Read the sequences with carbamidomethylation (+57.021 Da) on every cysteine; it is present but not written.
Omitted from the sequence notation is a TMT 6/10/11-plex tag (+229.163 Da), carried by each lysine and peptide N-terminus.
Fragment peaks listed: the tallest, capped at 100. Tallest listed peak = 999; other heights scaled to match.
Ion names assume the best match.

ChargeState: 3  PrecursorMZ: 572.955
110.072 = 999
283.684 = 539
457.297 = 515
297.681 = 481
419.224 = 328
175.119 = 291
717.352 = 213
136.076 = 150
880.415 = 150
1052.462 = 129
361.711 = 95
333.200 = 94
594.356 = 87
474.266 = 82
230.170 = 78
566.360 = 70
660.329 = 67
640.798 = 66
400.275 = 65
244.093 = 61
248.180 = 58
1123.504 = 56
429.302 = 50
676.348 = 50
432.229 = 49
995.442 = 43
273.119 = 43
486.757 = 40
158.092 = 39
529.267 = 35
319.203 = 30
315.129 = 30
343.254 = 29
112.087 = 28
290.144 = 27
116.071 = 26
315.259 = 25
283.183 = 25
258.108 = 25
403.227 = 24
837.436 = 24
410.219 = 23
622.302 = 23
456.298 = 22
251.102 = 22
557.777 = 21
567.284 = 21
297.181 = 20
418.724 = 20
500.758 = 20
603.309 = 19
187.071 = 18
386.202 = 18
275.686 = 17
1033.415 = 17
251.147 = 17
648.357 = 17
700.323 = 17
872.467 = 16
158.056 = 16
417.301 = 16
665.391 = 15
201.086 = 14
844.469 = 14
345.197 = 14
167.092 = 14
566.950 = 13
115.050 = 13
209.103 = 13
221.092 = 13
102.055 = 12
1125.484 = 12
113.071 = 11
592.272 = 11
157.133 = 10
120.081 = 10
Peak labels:
* 175.119 = y1
* 290.144 = y2
* 403.227 = y3
* 474.266 = y4
* 603.309 = y5
* 660.329 = y6
* 717.352 = y7
* 880.415 = y8
* 995.442 = y9
* 1052.462 = y10
* 1123.504 = y11
* 343.254 = b1
* 400.275 = b2
* 457.297 = b3
* 594.356 = b4
* 297.681 = b4²⁺
* 665.391 = b5
* 333.200 = b5²⁺
* 361.711 = b6²⁺
* 837.436 = b7
* 419.224 = b7²⁺
* 500.758 = b8²⁺
* 529.267 = b9²⁺
* 557.777 = b10²⁺
* 622.302 = b11²⁺
* 158.092 = y1-NH3
* 273.119 = y2-NH3
* 386.202 = y3-NH3
* 700.323 = y7-NH3
* 410.219 = b7-H2O²⁺
* 315.259 = a1
* 429.302 = a3
* 566.360 = a4
* 566.950 = precursor-H2O³⁺
* 567.284 = precursor-NH3³⁺
* 115.050 = internal GG
* 187.071 = internal GE
* 201.086 = internal EA
* 209.103 = internal HA
* 221.092 = internal YG
* 244.093 = internal AGD
* 258.108 = internal GEA
* 315.129 = internal GGEA
* 102.055 = imm. E
* 110.072 = imm. H
* 112.087 = imm. R-NH3
* 136.076 = imm. Y
* 230.170 = whole tag
First choice: IGGHAGDYGGEALDR [near certain]
Modifications: only the fixed ones | Chemical formula: C70[13C]4H114N21[15N]O25 | Calculated monoisotopic mass: 1715.8430 Da | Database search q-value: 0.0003

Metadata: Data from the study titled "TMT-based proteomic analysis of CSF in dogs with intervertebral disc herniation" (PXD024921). Sample species: Canis lupus familiaris. Recorded for this sample: material: cerebrospinal fluid; multiplexed groups: intervertebral disc herniation and healthy control, with pooled internal standard. Enzyme used for proteolysis: trypsin. Analysis was carried out on Q Exactive Plus.